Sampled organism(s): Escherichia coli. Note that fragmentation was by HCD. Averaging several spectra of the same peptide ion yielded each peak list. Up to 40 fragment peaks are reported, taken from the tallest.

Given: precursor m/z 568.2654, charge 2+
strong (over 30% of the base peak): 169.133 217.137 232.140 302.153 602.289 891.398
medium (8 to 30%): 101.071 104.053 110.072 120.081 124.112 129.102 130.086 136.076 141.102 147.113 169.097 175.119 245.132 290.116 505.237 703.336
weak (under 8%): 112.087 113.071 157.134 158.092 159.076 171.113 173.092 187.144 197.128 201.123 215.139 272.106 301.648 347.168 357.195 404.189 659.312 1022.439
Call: LMGMTPTGN[Deamidated]GR
How sure: near certain
Molecular formula: C45H78N14O16S2
Matched intensity: 59%
Backbone bonds with an ion: 10 of 10
Protein match: Metalloprotease TldD (tldD, P0AGG8)
Position in protein: 341-351
Taxon: Escherichia coli
Matched peaks:
232.14: y2+
217.14: a2+
602.29: y6+
891.40: y9+
302.15: b3+
175.12: y1+
104.05: imm. M
703.34: y7+
245.13: b2+
290.12: internal GMT
505.24: y5+
158.09: y1-NH3+
347.17: y3+
301.65: y6++
272.11: internal GMT-H2O
159.08: internal TG
1022.44: y10+
404.19: y4+
112.09: imm. R-NH3